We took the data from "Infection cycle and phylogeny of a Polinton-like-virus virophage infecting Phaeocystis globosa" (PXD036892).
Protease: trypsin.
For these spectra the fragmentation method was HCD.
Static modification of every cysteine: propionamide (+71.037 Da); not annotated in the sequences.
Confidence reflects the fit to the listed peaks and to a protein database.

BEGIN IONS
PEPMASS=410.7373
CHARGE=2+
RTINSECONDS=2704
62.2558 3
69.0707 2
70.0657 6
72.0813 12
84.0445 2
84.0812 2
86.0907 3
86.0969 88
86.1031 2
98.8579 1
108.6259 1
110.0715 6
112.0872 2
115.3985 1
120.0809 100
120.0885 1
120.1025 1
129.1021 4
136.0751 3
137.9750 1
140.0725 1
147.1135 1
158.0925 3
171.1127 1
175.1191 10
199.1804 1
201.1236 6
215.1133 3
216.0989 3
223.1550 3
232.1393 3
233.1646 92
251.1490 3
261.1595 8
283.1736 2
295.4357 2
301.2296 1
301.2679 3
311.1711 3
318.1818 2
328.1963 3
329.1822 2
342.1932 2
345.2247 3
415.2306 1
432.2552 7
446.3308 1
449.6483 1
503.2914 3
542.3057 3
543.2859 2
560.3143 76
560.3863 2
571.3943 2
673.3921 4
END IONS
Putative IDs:
#1 FIGSKP[Oxidation]R (prob. 0.30)
Measured neutral mass: 819.460 Da
Peak labels:
120.0809: imm(F)
233.1646: a2
86.0969: imm(L/I)
560.3143: y5
175.1191: y1
261.1595: b2
70.0657: imm(P)
673.3921: y6
311.1711: int SKP[Oxidation]-H2O
503.2914: y4
158.0925: y1-NH3
542.3057: y5-H2O
328.1963: y6-H2O²⁺
112.0872: imm(R-NH3)
543.2859: y5-NH3
318.1818: b3
84.0812: imm(K-NH3)
329.1822: int SKP[Oxidation]
171.1127: int IG